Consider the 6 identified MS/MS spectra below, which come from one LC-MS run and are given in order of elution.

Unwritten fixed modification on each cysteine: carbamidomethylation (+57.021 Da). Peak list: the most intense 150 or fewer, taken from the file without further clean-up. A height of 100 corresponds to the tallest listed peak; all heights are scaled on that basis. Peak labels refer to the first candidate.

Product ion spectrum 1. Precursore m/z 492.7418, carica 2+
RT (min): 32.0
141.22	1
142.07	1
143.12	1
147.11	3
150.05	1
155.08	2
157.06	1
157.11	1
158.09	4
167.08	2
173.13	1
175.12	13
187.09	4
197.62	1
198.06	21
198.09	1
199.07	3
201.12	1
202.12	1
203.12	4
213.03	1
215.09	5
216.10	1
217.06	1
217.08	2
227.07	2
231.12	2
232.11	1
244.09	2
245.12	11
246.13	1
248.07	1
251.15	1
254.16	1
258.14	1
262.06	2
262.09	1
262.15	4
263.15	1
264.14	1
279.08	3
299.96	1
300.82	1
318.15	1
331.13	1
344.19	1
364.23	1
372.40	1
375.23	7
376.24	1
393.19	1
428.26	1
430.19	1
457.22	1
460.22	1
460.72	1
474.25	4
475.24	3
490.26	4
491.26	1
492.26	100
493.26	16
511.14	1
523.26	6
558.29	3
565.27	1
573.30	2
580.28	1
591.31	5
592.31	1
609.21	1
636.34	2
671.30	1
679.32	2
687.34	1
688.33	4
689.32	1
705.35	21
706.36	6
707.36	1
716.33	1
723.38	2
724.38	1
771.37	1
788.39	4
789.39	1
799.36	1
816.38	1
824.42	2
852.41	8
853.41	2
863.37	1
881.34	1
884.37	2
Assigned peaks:
523.26	b5
636.34	b6
723.38	b7
244.09	y2-H2O
254.16	b2
724.38	b7 13C
331.13	y3-H2O
Best match: RPPGDISEN - 90%
Elemental formula: C40H65N13O16 | Precursor error: +1.9 ppm | Share of listed intensity explained: 4% | Source protein: Transcription factor A, mitochondrial (Tfam, Q91ZW1)
Probably co-isolated: M(ox)MNTDLSR (2+, m/z 492.22): y1 175.12, y2 262.15, b2 279.08, y3 375.23, y4 490.26, y5 591.31, y6 705.35

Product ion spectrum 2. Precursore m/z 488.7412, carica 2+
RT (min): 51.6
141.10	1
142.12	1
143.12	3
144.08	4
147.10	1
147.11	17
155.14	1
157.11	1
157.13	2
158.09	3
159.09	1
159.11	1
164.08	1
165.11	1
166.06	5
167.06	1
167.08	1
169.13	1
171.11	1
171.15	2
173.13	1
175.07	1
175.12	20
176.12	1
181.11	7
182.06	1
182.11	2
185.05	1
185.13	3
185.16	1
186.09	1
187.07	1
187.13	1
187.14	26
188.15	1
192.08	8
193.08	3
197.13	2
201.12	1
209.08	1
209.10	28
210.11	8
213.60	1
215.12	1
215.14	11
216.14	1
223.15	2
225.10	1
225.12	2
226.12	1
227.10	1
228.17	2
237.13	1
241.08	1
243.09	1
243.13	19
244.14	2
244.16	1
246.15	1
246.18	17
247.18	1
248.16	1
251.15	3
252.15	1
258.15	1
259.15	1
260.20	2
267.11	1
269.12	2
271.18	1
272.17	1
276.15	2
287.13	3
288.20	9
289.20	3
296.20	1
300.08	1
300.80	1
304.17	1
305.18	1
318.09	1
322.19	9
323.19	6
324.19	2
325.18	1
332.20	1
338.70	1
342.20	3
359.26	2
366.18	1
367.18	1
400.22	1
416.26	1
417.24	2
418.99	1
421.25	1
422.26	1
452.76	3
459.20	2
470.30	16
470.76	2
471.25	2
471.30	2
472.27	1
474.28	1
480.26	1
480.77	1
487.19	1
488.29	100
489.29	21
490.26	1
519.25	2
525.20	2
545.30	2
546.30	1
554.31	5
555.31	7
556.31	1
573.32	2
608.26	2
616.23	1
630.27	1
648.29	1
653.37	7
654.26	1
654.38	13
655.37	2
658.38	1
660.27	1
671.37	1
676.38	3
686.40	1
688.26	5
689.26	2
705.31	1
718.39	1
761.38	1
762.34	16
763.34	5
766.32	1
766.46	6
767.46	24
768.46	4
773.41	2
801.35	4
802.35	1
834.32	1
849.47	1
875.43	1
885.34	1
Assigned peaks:
187.14	a2
147.11	y1
762.34	y7
215.14	b2
763.34	y7 13C
197.13	b2-H2O
519.25	y4
276.15	y2
258.15	y2-H2O
244.16	a3
216.14	b2 13C
159.09	imm(W)
188.15	a2 13C
875.43	y8
705.31	y6
Best match: TLGGEGWEK - 99%
Elemental formula: C43H65N11O15 | Precursor error: +1.7 ppm | Share of listed intensity explained: 15%

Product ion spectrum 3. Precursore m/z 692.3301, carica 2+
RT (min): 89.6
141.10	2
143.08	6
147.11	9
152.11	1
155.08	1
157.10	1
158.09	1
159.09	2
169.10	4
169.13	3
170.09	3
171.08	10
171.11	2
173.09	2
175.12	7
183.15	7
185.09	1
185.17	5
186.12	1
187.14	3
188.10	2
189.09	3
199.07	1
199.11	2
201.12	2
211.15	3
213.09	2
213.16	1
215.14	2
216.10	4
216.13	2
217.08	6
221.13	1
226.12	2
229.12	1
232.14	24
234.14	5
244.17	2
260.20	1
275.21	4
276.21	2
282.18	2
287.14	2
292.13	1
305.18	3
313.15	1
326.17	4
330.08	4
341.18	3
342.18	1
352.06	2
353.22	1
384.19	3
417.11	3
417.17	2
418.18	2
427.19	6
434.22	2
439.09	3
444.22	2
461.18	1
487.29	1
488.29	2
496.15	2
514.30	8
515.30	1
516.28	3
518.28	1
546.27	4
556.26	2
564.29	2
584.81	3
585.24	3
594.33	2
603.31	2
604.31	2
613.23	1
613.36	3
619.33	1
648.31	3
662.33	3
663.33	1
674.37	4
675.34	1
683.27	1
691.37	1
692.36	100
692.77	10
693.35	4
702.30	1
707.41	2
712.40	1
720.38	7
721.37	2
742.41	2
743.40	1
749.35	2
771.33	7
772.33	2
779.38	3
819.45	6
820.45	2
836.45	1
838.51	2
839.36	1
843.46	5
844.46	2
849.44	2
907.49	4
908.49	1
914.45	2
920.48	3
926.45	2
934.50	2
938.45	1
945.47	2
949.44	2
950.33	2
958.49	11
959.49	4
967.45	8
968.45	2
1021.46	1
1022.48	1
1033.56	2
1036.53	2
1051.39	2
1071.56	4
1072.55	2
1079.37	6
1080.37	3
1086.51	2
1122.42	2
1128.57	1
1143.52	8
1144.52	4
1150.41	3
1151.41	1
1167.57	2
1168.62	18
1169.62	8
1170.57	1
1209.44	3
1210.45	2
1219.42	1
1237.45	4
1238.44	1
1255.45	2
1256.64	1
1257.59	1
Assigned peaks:
147.11	y1
217.08	b2
907.49	y9
189.09	a2
594.33	y6
1167.57	y11
707.41	y7
1036.53	y10
908.49	y9 13C
199.07	b2-H2O
836.45	y8
Best match: SEMEAELGGSFVK - 90%
Elemental formula: C59H94N14O22S | Precursor error: +5.0 ppm | Share of listed intensity explained: 6% | Source protein: NAD(P)H pyrophosphatase NUDT13, mitochondrial (Nudt13, B2GV51)

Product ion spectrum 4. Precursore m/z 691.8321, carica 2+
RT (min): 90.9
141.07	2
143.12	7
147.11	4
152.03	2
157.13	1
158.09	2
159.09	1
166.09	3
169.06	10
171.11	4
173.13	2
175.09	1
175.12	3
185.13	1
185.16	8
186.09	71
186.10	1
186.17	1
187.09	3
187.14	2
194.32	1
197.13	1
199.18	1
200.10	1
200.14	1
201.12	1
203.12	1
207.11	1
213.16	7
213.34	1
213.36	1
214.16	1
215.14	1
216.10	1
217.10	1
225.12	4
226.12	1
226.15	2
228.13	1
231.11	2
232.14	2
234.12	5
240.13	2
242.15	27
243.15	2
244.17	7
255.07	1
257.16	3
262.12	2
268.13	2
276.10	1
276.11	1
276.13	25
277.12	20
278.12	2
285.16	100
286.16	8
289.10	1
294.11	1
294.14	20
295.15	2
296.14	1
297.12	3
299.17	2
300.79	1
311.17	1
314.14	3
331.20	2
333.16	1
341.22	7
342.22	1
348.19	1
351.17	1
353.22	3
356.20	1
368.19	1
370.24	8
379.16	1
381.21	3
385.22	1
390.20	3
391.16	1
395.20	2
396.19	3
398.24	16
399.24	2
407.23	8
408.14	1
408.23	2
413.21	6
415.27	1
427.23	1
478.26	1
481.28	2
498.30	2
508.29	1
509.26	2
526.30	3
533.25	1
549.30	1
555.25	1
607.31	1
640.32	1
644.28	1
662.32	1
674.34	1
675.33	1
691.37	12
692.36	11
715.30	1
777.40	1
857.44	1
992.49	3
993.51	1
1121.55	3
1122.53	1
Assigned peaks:
244.17	y2
234.12	a2
147.11	y1
1121.55	y10
992.49	y9
331.20	y3
262.12	b2
226.15	y2-H2O
391.16	b3
478.26	y4
549.30	y5
Best match: NFETNDLAFSPK - 90%
Elemental formula: C62H91N15O21 | Precursor error: -1.3 ppm | Share of listed intensity explained: 6% | Source protein: 2-Hydroxyacid oxidase 1 (Hao1, B0BNF9)

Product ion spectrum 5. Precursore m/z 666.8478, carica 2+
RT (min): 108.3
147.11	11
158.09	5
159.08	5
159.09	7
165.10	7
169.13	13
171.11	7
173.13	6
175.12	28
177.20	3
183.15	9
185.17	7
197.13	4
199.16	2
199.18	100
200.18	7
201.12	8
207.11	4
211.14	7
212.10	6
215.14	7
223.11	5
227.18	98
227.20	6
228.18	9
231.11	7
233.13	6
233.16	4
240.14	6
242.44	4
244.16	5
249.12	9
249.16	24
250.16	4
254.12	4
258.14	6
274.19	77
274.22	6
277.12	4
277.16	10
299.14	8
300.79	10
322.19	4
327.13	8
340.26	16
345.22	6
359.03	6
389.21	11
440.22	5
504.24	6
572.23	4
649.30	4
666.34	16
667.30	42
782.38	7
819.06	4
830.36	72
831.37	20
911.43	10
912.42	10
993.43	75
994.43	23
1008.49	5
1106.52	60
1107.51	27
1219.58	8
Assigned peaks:
199.18	a2
227.18	b2
274.19	y2
993.43	y7
830.36	y6
1106.52	y8
175.12	y1
1107.51	y8 13C
249.16	int LY-CO
994.43	y7 13C
831.37	y6 13C
340.26	b3
389.21	y3
277.16	int LY
228.18	b2 13C
299.14	int YY-CO
327.13	int YY
200.18	a2 13C
504.24	y4
440.22	int LYY
158.09	y1-NH3
250.16	int LY-CO 13C
649.30	y5-H2O
Best match: LLLYYYDDVR - 99%
Elemental formula: C64H93N13O18 | Precursor error: +3.7 ppm | Share of listed intensity explained: 69% | Source protein: Long-chain-fatty-acid--CoA ligase 1 (Acsl1, P18163)

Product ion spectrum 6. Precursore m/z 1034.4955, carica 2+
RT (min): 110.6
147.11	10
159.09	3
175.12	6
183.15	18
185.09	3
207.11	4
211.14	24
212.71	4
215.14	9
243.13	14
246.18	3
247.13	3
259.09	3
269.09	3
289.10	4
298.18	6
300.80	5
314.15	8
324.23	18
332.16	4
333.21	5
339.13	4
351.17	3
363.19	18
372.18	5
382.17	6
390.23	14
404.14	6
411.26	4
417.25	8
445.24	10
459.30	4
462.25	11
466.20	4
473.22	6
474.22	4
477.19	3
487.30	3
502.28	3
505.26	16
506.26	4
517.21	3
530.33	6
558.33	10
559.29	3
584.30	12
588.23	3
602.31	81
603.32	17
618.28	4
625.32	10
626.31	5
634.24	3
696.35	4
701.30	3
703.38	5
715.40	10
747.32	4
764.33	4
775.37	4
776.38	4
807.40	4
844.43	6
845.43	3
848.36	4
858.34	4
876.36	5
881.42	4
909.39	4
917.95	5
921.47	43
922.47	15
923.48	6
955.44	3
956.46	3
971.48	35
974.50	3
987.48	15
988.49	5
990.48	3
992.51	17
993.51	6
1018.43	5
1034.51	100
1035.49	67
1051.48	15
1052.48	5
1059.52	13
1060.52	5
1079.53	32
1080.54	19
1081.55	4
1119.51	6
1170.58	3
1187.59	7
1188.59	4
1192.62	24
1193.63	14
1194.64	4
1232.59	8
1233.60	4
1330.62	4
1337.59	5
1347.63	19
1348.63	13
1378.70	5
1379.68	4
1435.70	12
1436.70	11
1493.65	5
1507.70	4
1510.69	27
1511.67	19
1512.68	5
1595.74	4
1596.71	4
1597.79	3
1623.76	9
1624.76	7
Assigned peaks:
921.47	y8
1079.53	y10
1192.62	y11
1080.54	y10 13C
363.19	y3
992.51	y9
922.47	y8 13C
1193.63	y11 13C
243.13	b2
462.25	y4
147.11	y1
625.32	y5
215.14	a2
923.48	y8 13C2
473.22	b4
404.14	int CGW
993.51	y9 13C
1378.70	y12
372.18	b3
876.36	b7
696.35	y6
1595.74	y14
474.22	b4 13C
848.36	a7
858.34	b7-H2O
807.40	y7-NH3
974.50	y9-H2O
159.09	imm(W)
Best match: LEETCGWLSAPQAYVSEK - 90%
Elemental formula: C91H138N22O31S | Precursor error: +7.0 ppm | Share of listed intensity explained: 26% | Source protein: 1,4-alpha-glucan branching enzyme (Gbe1, A0A0G2JTB2)

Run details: Sample from Rattus norvegicus. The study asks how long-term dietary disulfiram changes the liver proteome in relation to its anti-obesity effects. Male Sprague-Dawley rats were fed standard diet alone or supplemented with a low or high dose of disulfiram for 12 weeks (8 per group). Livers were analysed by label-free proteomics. Conditions of this sample: strain: Sprague-Dawley; material: liver; treatment: disulfiram; dose: 100 mg/kg body weight; medium: standard diet; time: 12 weeks. Peptides were generated by digestion with trypsin. The spectra come from Q Exactive, and fragmentation was by HCD.